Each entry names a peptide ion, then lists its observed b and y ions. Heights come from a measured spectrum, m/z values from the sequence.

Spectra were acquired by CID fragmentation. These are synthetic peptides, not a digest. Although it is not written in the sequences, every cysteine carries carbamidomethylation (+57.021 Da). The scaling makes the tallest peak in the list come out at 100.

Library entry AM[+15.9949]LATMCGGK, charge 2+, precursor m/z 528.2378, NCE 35
1) 204.134 <2> (y2)
2) 219.080 <37> (b2)
3) 261.156 <10> (y3)
4) 327.141 <1> (y6^2)
5) 332.164 <20> (b3)
6) 403.201 <15> (b4)
7) 419.202 <1> (y8^2)
8) 421.186 <15> (y4)
9) 492.719 <18> (y9^2)
10) 504.249 <13> (b5)
11) 552.227 <13> (y5)
12) 635.289 <6> (b6)
13) 653.275 <38> (y6)
14) 724.312 <64> (y7)
15) 795.320 <28> (b7)
16) 837.396 <100> (y8)
17) 852.341 <3> (b8)
18) 909.363 <8> (b9)
19) 984.431 <1> (y9)

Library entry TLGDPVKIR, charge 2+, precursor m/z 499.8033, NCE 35
1) 175.119 <4> (y1)
2) 215.139 <18> (b2)
3) 258.187 <1> (y4^2)
4) 272.160 <3> (b3)
5) 288.203 <18> (y2)
6) 306.713 <21> (y5^2)
7) 356.205 <15> (b7^2)
8) 364.227 <3> (y6^2)
9) 387.187 <20> (b4)
10) 392.737 <43> (y7^2)
11) 416.298 <5> (y3)
12) 449.279 <17> (y8^2)
13) 484.240 <1> (b5)
14) 515.366 <3> (y4)
15) 583.309 <2> (b6)
16) 612.419 <73> (y5)
17) 711.404 <100> (b7)
18) 727.446 <5> (y6)
19) 784.468 <61> (y7)
20) 824.488 <4> (b8)
21) 897.552 <1> (y8)

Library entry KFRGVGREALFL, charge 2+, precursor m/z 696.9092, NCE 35
1) 276.171 <2> (b2)
2) 279.170 <7> (y2)
3) 323.195 <2> (b6^2)
4) 392.254 <3> (y3)
5) 401.246 <6> (b7^2)
6) 403.232 <1> (y7^2)
7) 432.272 <8> (b3)
8) 463.292 <1> (y4)
9) 465.767 <11> (b8^2)
10) 481.277 <2> (y9^2)
11) 489.293 <4> (b4)
12) 501.286 <7> (b9^2)
13) 557.828 <14> (b10^2)
14) 559.327 <16> (y10^2)
15) 588.362 <7> (b5)
16) 631.362 <100> (b11^2)
17) 632.862 <27> (y11^2)
18) 645.383 <11> (b6)
19) 748.435 <4> (y6)
20) 801.484 <3> (b7)
21) 805.457 <7> (y7)
22) 904.525 <5> (y8)
23) 930.527 <1> (b8)
24) 961.547 <38> (y9)
25) 1001.564 <2> (b9)
26) 1114.648 <2> (b10)
27) 1117.648 <2> (y10)
28) 1261.716 <2> (b11)
29) 1264.716 <2> (y11)

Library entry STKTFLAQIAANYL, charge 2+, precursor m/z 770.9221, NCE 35
1) 295.165 <16> (y2)
2) 317.182 <2> (b3)
3) 375.213 <2> (b7^2)
4) 409.208 <8> (y3)
5) 418.230 <3> (b4)
6) 439.243 <1> (b8^2)
7) 480.245 <11> (y4)
8) 531.303 <1> (b10^2)
9) 551.282 <29> (y5)
10) 565.298 <9> (b5)
11) 566.822 <4> (b11^2)
12) 623.843 <22> (b12^2)
13) 664.366 <35> (y6)
14) 676.882 <7> (y12^2)
15) 678.382 <50> (b6)
16) 705.375 <100> (b13^2)
17) 727.406 <2> (y13^2)
18) 749.419 <47> (b7)
19) 792.425 <29> (y7)
20) 863.462 <32> (y8)
21) 877.478 <39> (b8)
22) 976.546 <10> (y9)
23) 990.562 <71> (b9)
24) 1061.599 <43> (b10)
25) 1123.615 <6> (y10)
26) 1132.636 <34> (b11)
27) 1224.662 <6> (y11)
28) 1246.679 <29> (b12)
29) 1352.757 <1> (y12)
30) 1409.742 <1> (b13)

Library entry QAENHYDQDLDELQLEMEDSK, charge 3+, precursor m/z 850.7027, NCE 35
1) 305.131 <1> (y5^2)
2) 329.146 <2> (b3)
3) 349.172 <16> (y3)
4) 372.159 <3> (b6^2)
5) 426.194 <3> (y7^2)
6) 429.672 <2> (b7^2)
7) 443.188 <3> (b4)
8) 478.214 <20> (y4)
9) 490.224 <5> (y8^2)
10) 493.702 <3> (b8^2)
11) 546.766 <7> (y9^2)
12) 551.215 <11> (b9^2)
13) 580.247 <4> (b5)
14) 607.757 <9> (b10^2)
15) 609.255 <60> (y5)
16) 611.287 <8> (y10^2)
17) 665.271 <25> (b11^2)
18) 668.800 <4> (y11^2)
19) 725.343 <8> (y12^2)
20) 729.792 <55> (b12^2)
21) 738.297 <100> (y6)
22) 743.311 <12> (b6)
23) 782.856 <3> (y13^2)
24) 786.334 <77> (b13^2)
25) 858.338 <3> (b7)
26) 904.399 <3> (y15^2)
27) 906.905 <77> (b15^2)
28) 971.427 <61> (b16^2)
29) 979.440 <74> (y8)
30) 985.930 <4> (y16^2)
31) 986.396 <7> (b8)
32) 1036.947 <37> (b17^2)
33) 1054.460 <3> (y17^2)
34) 1092.524 <40> (y9)
35) 1101.423 <59> (b9)
36) 1101.468 <59> (b18^2)
37) 1111.481 <4> (y18^2)
38) 1158.982 <20> (b19^2)
39) 1176.003 <7> (y19^2)
40) 1202.498 <26> (b20^2)
41) 1211.521 <2> (y20^2)
42) 1214.507 <10> (b10)
43) 1221.567 <14> (y10)
44) 1329.534 <5> (b11)
45) 1336.594 <19> (y11)
46) 1449.678 <4> (y12)
47) 1458.577 <5> (b12)
48) 1564.705 <1> (y13)
49) 1571.661 <6> (b13)
50) 1692.763 <1> (y14)
51) 1699.719 <1> (b14)
52) 1807.790 <1> (y15)
53) 1812.803 <1> (b15)
54) 1941.846 <1> (b16)

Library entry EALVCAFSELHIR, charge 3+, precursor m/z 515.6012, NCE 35
1) 175.119 <1> (y1)
2) 201.087 <1> (b2)
3) 213.135 <1> (y3^2)
4) 269.677 <1> (y4^2)
5) 288.203 <1> (y2)
6) 314.171 <1> (b3)
7) 334.198 <1> (y5^2)
8) 377.714 <3> (y6^2)
9) 413.239 <1> (b4)
10) 425.262 <1> (y3)
11) 451.248 <7> (y7^2)
12) 486.767 <16> (y8^2)
13) 538.346 <1> (y4)
14) 566.782 <100> (y9^2)
15) 573.270 <1> (b5)
16) 616.316 <23> (y10^2)
17) 629.300 <1> (b11^2)
18) 644.307 <1> (b6)
19) 667.389 <1> (y5)
20) 672.858 <3> (y11^2)
21) 685.842 <1> (b12^2)
22) 708.377 <1> (y12^2)
23) 754.421 <1> (y6)
24) 791.376 <1> (b7)
25) 878.408 <1> (b8)
26) 901.489 <1> (y7)
27) 972.526 <1> (y8)
28) 1120.534 <1> (b10)

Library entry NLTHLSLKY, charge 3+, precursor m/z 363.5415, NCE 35
1) 182.081 <1> (y1)
2) 212.134 <1> (y3^2)
3) 228.134 <10> (b2)
4) 233.624 <1> (b4^2)
5) 290.166 <1> (b5^2)
6) 310.176 <1> (y2)
7) 312.192 <2> (y5^2)
8) 329.182 <1> (b3)
9) 333.682 <1> (b6^2)
10) 380.721 <2> (y6^2)
11) 390.224 <1> (b7^2)
12) 423.260 <2> (y3)
13) 431.245 <100> (y7^2)
14) 454.272 <1> (b8^2)
15) 466.241 <1> (b4)
16) 487.787 <7> (y8^2)
17) 510.292 <1> (y4)
18) 579.325 <1> (b5)
19) 623.376 <1> (y5)
20) 666.357 <1> (b6)
21) 760.435 <1> (y6)
22) 779.441 <1> (b7)

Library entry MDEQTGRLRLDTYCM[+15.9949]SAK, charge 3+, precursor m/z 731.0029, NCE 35
1) 218.150 <1> (y2)
2) 247.075 <1> (b2)
3) 305.182 <2> (y3)
4) 306.628 <1> (y5^2)
5) 376.117 <2> (b3)
6) 388.159 <2> (y6^2)
7) 452.217 <2> (y4)
8) 466.219 <1> (b8^2)
9) 496.197 <5> (y8^2)
10) 504.176 <3> (b4)
11) 544.269 <8> (b9^2)
12) 552.739 <1> (y9^2)
13) 605.224 <1> (b5)
14) 612.248 <3> (y5)
15) 630.789 <5> (y10^2)
16) 658.325 <100> (b11^2)
17) 662.245 <1> (b6)
18) 687.331 <21> (y11^2)
19) 708.849 <11> (b12^2)
20) 765.382 <1> (y12^2)
21) 775.311 <3> (y6)
22) 790.380 <18> (b13^2)
23) 793.893 <1> (y13^2)
24) 818.346 <3> (b7)
25) 870.396 <20> (b14^2)
26) 876.359 <29> (y7)
27) 908.446 <4> (y15^2)
28) 931.430 <4> (b8)
29) 943.913 <6> (b15^2)
30) 972.967 <3> (y16^2)
31) 987.429 <14> (b16^2)
32) 991.386 <24> (y8)
33) 1022.948 <43> (b17^2)
34) 1030.480 <5> (y17^2)
35) 1087.531 <1> (b9)
36) 1104.470 <3> (y9)
37) 1200.615 <1> (b10)
38) 1260.571 <1> (y10)
39) 1315.642 <2> (b11)
40) 1373.655 <1> (y11)
41) 1886.819 <1> (b15)

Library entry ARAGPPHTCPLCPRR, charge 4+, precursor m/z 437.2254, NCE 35
1) 143.429 <2> (y3^3)
2) 166.114 <1> (y2^2)
3) 175.119 <9> (y1)
4) 196.773 <1> (y4^3)
5) 214.640 <3> (y3^2)
6) 227.132 <28> (b5^2)
7) 228.146 <3> (b2)
8) 234.467 <2> (y5^3)
9) 263.477 <3> (b8^3)
10) 275.658 <26> (b6^2)
11) 294.655 <1> (y4^2)
12) 299.183 <2> (b3)
13) 316.820 <2> (b9^3)
14) 331.220 <4> (y2)
15) 344.188 <17> (b7^2)
16) 349.171 <2> (b10^3)
17) 351.197 <2> (y5^2)
18) 353.844 <6> (y8^3)
19) 356.204 <25> (b4)
20) 394.712 <20> (b8^2)
21) 399.724 <33> (y6^2)
22) 428.273 <100> (y3)
23) 431.882 <5> (y10^3)
24) 453.257 <12> (b5)
25) 464.233 <6> (y11^3)
26) 472.561 <1> (b13^3)
27) 474.727 <12> (b9^2)
28) 479.739 <25> (y7^2)
29) 483.240 <2> (y12^3)
30) 506.919 <14> (y13^3)
31) 523.253 <4> (b10^2)
32) 524.594 <12> (b14^3)
33) 530.263 <89> (y8^2)
34) 550.310 <8> (b6)
35) 579.795 <8> (b11^2)
36) 588.303 <2> (y4)
37) 598.792 <18> (y9^2)
38) 647.319 <11> (y10^2)
39) 659.811 <1> (b12^2)
40) 687.369 <4> (b7)
41) 701.388 <1> (y5)
42) 708.337 <1> (b13^2)
43) 724.356 <1> (y12^2)
44) 759.874 <2> (y13^2)
45) 786.388 <1> (b14^2)
46) 788.416 <1> (b8)
47) 798.440 <1> (y6)
48) 948.447 <1> (b9)

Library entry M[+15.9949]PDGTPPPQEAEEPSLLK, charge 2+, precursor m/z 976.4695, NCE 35
1) 360.122 <1> (b3)
2) 373.281 <1> (y3)
3) 417.144 <1> (b4)
4) 460.313 <1> (y4)
5) 508.269 <1> (y9^2)
6) 518.192 <19> (b5)
7) 557.366 <10> (y5)
8) 572.298 <1> (y10^2)
9) 615.244 <1> (b6)
10) 620.825 <2> (y11^2)
11) 669.351 <3> (y12^2)
12) 686.408 <3> (y6)
13) 712.297 <1> (b7)
14) 717.877 <48> (y13^2)
15) 768.401 <1> (y14^2)
16) 796.912 <4> (y15^2)
17) 809.350 <1> (b8)
18) 815.451 <2> (y7)
19) 854.425 <1> (y16^2)
20) 886.488 <4> (y8)
21) 902.952 <2> (y17^2)
22) 937.408 <1> (b9)
23) 1015.531 <2> (y9)
24) 1066.451 <1> (b10)
25) 1137.488 <1> (b11)
26) 1143.589 <1> (y10)
27) 1240.642 <5> (y11)
28) 1266.531 <2> (b12)
29) 1337.695 <13> (y12)
30) 1395.573 <5> (b13)
31) 1434.747 <100> (y13)
32) 1492.626 <1> (b14)
33) 1535.795 <2> (y14)
34) 1579.658 <1> (b15)
35) 1592.817 <6> (y15)
36) 1692.742 <1> (b16)
37) 1707.844 <1> (y16)
38) 1804.896 <1> (y17)
39) 1805.826 <1> (b17)

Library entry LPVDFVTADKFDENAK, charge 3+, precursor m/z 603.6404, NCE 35
1) 211.144 <3> (b2)
2) 218.150 <1> (y2)
3) 231.121 <1> (y4^2)
4) 288.635 <1> (y5^2)
5) 310.213 <2> (b3)
6) 332.193 <2> (y3)
7) 362.169 <2> (y6^2)
8) 425.239 <2> (b4)
9) 426.217 <7> (y7^2)
10) 461.235 <5> (y4)
11) 483.730 <3> (y8^2)
12) 519.249 <2> (y9^2)
13) 543.795 <1> (b10^2)
14) 569.772 <7> (y10^2)
15) 572.308 <4> (b5)
16) 576.262 <6> (y5)
17) 617.329 <1> (b11^2)
18) 619.307 <5> (y11^2)
19) 671.376 <6> (b6)
20) 674.843 <6> (b12^2)
21) 692.841 <19> (y12^2)
22) 723.331 <12> (y6)
23) 739.364 <2> (b13^2)
24) 750.354 <30> (y13^2)
25) 772.424 <1> (b7)
26) 796.386 <1> (b14^2)
27) 799.888 <100> (y14^2)
28) 843.461 <1> (b8)
29) 848.415 <74> (y15^2)
30) 851.426 <2> (y7)
31) 958.488 <3> (b9)
32) 966.453 <1> (y8)
33) 1037.490 <1> (y9)
34) 1086.583 <1> (b10)
35) 1138.537 <2> (y10)
36) 1237.606 <1> (y11)
37) 1384.674 <1> (y12)

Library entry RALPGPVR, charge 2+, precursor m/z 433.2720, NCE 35
1) 175.119 <81> (y1)
2) 214.634 <2> (y4^2)
3) 219.645 <1> (b4^2)
4) 228.146 <7> (b2)
5) 248.156 <1> (b5^2)
6) 263.161 <5> (y5^2)
7) 274.187 <11> (y2)
8) 296.682 <10> (b6^2)
9) 319.703 <2> (y6^2)
10) 341.230 <46> (b3)
11) 346.216 <1> (b7^2)
12) 355.221 <3> (y7^2)
13) 371.240 <5> (y3)
14) 428.262 <2> (y4)
15) 438.282 <6> (b4)
16) 495.304 <95> (b5)
17) 525.314 <86> (y5)
18) 592.357 <5> (b6)
19) 638.398 <36> (y6)
20) 691.425 <100> (b7)
21) 709.436 <64> (y7)

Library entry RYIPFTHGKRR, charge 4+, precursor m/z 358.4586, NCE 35
1) 111.078 <1> (y2^3)
2) 153.777 <1> (y3^3)
3) 160.589 <1> (b2^2)
4) 166.114 <1> (y2^2)
5) 172.784 <1> (y4^3)
6) 175.119 <2> (y1)
7) 217.132 <1> (b3^2)
8) 218.470 <1> (y5^3)
9) 230.161 <1> (y3^2)
10) 252.153 <2> (y6^3)
11) 258.672 <1> (y4^2)
12) 265.658 <6> (b4^2)
13) 301.175 <1> (y7^3)
14) 305.833 <1> (b7^3)
15) 320.172 <22> (b2)
16) 331.220 <1> (y2)
17) 333.526 <100> (y8^3)
18) 339.192 <1> (b5^2)
19) 367.538 <1> (b9^3)
20) 371.221 <1> (y9^3)
21) 377.725 <31> (y6^2)
22) 389.716 <1> (b6^2)
23) 419.572 <3> (b10^3)
24) 433.256 <47> (b3)
25) 451.259 <35> (y7^2)
26) 458.245 <1> (b7^2)
27) 459.315 <1> (y3)
28) 499.786 <58> (y8^2)
29) 516.336 <1> (y4)
30) 530.309 <1> (b4)
31) 550.804 <1> (b9^2)
32) 556.328 <1> (y9^2)
33) 628.854 <1> (b10^2)
34) 677.377 <1> (b5)
35) 778.425 <1> (b6)